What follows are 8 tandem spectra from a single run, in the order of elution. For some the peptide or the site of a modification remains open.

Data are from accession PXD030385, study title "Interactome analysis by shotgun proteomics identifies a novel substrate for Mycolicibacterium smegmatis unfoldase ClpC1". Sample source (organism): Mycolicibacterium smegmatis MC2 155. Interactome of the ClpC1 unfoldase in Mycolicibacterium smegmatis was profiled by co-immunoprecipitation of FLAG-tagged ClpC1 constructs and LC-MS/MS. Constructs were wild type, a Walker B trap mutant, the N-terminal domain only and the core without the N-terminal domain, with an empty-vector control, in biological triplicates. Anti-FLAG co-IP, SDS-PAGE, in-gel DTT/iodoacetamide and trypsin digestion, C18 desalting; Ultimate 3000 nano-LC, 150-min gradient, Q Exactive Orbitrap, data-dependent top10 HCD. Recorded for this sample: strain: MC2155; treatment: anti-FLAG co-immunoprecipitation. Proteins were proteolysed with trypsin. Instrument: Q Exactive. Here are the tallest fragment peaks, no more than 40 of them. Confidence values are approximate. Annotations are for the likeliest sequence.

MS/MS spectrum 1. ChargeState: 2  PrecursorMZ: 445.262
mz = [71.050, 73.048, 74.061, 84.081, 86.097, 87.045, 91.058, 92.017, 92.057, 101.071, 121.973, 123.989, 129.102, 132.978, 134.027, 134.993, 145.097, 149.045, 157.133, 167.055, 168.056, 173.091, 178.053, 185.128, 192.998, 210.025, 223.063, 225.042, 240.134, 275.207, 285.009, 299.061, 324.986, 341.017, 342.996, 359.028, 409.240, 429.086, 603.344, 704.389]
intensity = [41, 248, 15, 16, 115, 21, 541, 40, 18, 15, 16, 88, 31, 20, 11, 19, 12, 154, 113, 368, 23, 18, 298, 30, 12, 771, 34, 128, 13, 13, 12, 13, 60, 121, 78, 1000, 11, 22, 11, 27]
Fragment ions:
275.207 → y2 +KK
603.344 → y5 +AEQ
704.389 → y6 +T
409.240 → y7++ +L
185.128 → b2 +AL
129.102 → y1-H2O
157.133 → a2
74.061 → Imm-T
84.081 → Imm-K-NH3
86.097 → Imm-L/I
101.071 → Imm-Q
Hits: {"ALTAEQKK isolated at M+1": 0.60}

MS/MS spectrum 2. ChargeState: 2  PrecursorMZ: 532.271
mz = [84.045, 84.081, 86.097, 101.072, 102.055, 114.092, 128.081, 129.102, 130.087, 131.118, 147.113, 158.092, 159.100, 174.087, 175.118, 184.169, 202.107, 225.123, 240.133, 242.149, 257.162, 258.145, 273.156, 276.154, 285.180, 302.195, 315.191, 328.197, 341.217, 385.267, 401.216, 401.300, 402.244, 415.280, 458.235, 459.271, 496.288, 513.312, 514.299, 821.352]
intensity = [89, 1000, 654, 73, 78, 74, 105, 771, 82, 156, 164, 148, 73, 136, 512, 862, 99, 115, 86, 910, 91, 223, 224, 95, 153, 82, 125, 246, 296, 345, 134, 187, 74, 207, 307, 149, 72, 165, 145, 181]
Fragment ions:
147.113 → y1 +K
276.154 → y2 +E
821.352 → y7
129.102 → y1-H2O
130.087 → y1-NH3
258.145 → y2-H2O
84.045 → Imm-E-H2O
84.081 → Imm-K-NH3
86.097 → Imm-L/I
102.055 → Imm-E
Hits: {"KLSEEAEEK isolated at M+1": 0.75}

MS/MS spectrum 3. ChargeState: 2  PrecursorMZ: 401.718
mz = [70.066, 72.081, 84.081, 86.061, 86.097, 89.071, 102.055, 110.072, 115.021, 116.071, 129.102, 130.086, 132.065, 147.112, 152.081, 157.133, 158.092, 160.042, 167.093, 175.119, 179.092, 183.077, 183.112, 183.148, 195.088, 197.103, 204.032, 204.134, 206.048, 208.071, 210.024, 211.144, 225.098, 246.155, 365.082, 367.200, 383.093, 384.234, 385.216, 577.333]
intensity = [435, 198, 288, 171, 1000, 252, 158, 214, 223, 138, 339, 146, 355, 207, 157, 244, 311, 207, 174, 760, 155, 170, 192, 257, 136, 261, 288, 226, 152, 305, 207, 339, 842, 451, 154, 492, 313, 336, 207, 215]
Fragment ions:
147.112 → y1 +K
204.134 → y2 +G
367.200 → y3 +Y
577.333 → y5 +PL
225.098 → b2 +SH
129.102 → y1-H2O
130.086 → y1-NH3
197.103 → a2
70.066 → Imm-P
84.081 → Imm-K-NH3
86.097 → Imm-L/I
110.072 → Imm-H
Hits: {"SHPLYGK isolated at M+1": 0.90}

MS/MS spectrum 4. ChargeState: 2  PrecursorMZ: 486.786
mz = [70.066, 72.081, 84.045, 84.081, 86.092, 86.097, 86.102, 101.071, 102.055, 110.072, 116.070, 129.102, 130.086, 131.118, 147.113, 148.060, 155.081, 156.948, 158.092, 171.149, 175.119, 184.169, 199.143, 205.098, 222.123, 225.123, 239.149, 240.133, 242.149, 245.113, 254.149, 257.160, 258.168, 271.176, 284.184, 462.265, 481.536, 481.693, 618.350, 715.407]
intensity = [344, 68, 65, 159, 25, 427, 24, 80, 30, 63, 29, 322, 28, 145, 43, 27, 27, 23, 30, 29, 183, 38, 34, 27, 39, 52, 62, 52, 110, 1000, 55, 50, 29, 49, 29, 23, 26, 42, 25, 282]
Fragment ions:
175.119 → y1 +R
462.265 → y4 +VST
618.350 → y6 +GV
715.407 → y7 +P
257.160 → b2 +KQ
158.092 → y1-NH3
239.149 → b2-H2O
240.133 → b2-NH3
254.149 → int. PGV
70.066 → Imm-P
72.081 → Imm-V
84.045 → Imm-Q-NH3
84.081 → Imm-K-NH3
101.071 → Imm-Q
Hits: {"KQPGVVSTR isolated at M+1": 0.99}

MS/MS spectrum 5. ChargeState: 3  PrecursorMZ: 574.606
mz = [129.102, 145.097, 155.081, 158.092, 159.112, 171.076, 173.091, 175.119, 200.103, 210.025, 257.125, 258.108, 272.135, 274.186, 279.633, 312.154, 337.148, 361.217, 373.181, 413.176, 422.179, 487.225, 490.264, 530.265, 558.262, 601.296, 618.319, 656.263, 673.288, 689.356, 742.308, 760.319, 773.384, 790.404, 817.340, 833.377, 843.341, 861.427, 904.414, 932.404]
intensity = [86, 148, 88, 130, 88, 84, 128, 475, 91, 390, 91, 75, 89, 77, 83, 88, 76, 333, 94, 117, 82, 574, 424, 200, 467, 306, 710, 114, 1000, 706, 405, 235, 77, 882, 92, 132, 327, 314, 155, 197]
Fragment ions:
175.119 → y1 +R
274.186 → y2 +V
361.217 → y3 +S
490.264 → y4 +E
618.319 → y5 +Q
689.356 → y6 +A
790.404 → y7 +T
272.135 → b2 +RD
373.181 → b3 +T
487.225 → b4 +N
558.262 → b5 +A
279.633 → b5++
673.288 → b6 +D
337.148 → b6++
760.319 → b7 +S
932.404 → b9 +TA
158.092 → y1-NH3
601.296 → y5-NH3
773.384 → y7-NH3
656.263 → b6-NH3
742.308 → b7-H2O
422.179 → b8-H2O++
530.265 → a5
904.414 → a9
145.097 → int. TA-CO
155.081 → int. TA-H2O
173.091 → int. TA
200.103 → int. AQ
258.108 → int. QE
Hits: {"RDTNADSTATAQESVR": 0.99}

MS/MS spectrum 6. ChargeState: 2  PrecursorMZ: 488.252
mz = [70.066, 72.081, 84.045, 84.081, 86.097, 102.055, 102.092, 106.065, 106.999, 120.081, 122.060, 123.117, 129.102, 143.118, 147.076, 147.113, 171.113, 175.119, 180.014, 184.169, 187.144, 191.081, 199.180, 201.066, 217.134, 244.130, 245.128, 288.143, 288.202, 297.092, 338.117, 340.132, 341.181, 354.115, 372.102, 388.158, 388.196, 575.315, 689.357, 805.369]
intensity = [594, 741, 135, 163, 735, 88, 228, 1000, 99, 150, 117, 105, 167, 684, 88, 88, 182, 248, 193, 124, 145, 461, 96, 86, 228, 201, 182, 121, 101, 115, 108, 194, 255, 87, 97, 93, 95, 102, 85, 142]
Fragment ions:
175.119 → y1 +R
575.315 → y5
689.357 → y6 +N
171.113 → b2 +AV
143.118 → a2
72.081 → Imm-V
84.045 → Imm-E-H2O
86.097 → Imm-L/I
102.055 → Imm-E
Hits: {"AVDNGLTER isolated at M+1": 0.65}

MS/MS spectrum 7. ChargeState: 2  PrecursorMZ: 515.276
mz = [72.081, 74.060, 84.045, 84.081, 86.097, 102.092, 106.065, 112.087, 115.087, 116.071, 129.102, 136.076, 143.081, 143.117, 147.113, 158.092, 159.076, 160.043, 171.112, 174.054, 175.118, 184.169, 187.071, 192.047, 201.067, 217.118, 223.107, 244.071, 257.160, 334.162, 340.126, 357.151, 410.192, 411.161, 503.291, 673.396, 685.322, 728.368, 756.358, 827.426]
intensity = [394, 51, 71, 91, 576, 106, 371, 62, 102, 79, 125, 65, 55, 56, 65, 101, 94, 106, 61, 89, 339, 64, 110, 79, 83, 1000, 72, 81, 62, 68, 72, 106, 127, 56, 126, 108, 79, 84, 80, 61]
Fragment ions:
175.118 → y1 +R
503.291 → y5
673.396 → y7 +AV
357.151 → b3 +[Formyl]-RGD
685.322 → b7
756.358 → b8 +A
158.092 → y1-NH3
257.160 → y2-NH3
827.426 → y9-H2O
340.126 → b3-NH3
411.161 → b4-NH3
334.162 → b7-H2O++
728.368 → a8
72.081 → Imm-V
74.060 → Imm-T
112.087 → Imm-R-NH3
Hits: {"[Formyl]-RGDAVTGAVR": 0.80}

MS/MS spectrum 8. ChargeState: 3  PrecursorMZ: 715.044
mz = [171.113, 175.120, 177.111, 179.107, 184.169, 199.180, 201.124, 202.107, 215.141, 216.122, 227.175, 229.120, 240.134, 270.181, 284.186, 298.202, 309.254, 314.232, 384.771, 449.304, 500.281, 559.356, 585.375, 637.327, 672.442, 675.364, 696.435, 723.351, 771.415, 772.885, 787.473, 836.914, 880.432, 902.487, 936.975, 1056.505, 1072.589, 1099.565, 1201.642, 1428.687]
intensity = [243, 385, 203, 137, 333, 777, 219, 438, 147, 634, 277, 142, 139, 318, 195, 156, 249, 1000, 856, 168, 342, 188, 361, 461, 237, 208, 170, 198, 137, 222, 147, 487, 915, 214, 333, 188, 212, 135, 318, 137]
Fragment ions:
175.120 → y1 +R
637.327 → y11++
723.351 → y13++ +GD
772.885 → y14++ +V
836.914 → y16++ +GA
880.432 → y17++ +S
936.975 → y18++ +L
171.113 → b2 +LG
270.181 → b3 +V
1056.505 → y9-NH3
Hits: {"LGVLSGAVGDTVAEQLADRDR isolated at M+1": 0.90}